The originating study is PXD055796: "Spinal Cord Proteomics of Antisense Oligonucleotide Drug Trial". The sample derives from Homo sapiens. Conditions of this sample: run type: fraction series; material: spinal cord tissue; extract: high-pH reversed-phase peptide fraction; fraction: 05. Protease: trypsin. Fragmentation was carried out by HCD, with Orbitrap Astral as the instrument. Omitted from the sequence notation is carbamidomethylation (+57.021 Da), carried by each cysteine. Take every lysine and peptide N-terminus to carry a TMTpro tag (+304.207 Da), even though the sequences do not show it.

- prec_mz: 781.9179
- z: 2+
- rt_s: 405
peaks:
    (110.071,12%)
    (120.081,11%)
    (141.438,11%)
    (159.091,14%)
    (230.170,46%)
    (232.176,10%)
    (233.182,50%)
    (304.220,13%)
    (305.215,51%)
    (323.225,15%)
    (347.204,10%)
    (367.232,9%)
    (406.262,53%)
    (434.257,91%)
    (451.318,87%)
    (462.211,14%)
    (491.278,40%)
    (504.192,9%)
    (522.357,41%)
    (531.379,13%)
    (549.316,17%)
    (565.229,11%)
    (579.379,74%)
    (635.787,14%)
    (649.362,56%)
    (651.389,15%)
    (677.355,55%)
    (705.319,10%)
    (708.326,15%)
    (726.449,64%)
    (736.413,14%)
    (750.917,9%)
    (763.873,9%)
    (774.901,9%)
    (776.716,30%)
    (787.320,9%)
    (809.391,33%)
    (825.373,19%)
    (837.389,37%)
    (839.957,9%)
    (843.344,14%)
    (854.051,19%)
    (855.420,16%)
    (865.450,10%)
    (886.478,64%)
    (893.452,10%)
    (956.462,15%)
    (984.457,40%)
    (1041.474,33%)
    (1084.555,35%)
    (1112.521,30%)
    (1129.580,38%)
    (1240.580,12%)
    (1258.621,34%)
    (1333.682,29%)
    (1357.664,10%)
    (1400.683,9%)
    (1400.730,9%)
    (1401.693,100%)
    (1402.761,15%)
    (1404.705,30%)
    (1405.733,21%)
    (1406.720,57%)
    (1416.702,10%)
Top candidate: EGWCFGAK - 99%
Mods: only the fixed ones | Formula: C59[13C]14H109N13[15N]4O18S | Mass error: +0.3 ppm | Share of listed intensity explained: 52% | Bonds covered: 7 of 7 | Protein: Proline dehydrogenase 1, mitochondrial (PRODH, O43272) | Residues: 433-440 | Taxon: Homo sapiens | Precursor neutral mass: 1561.821 Da | Residues whose order the peaks leave open: none
Explained peaks: 451.318 [y1], 522.357 [y2], 579.379 [y3], 726.449 [y4], 886.478 [y5], 1129.580 [y7], 434.257 [b1], 491.278 [b2], 677.355 [b3], 837.389 [b4], 984.457 [b5], 1041.474 [b6], 1112.521 [b7], 406.262 [a1], 649.362 [a3], 809.391 [a4], 956.462 [a5], 120.081 [imm F], 159.091 [imm W], 305.215 [whole tag]